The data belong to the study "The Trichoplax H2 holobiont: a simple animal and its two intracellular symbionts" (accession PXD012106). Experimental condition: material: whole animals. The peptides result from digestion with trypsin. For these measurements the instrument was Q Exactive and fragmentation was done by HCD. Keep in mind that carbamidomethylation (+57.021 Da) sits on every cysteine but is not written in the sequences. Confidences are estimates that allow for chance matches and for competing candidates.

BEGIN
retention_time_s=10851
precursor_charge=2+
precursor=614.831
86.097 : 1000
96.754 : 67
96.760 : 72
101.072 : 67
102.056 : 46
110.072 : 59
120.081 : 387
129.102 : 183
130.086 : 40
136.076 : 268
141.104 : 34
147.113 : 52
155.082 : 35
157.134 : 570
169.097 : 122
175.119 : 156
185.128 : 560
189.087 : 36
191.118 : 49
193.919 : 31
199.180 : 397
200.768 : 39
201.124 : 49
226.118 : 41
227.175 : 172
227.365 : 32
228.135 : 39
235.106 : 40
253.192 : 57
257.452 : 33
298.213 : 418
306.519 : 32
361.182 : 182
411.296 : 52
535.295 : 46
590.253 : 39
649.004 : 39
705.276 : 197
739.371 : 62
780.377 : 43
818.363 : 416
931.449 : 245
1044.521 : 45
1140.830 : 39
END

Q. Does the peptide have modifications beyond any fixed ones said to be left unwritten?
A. No, nothing to report.

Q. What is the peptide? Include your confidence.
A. {"AILILDNDGER": "near certain"}

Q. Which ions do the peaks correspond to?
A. 86.097 (imm(L/I)), 157.134 (a2), 185.128 (b2), 298.213 (b3), 818.363 (y7), 199.180 (internal IL-28), 931.449 (y8), 705.276 (y6), 361.182 (y3), 227.175 (internal IL), 175.119 (y1), 411.296 (b4), 102.056 (imm(E)), 1044.521 (y9), 590.253 (y5)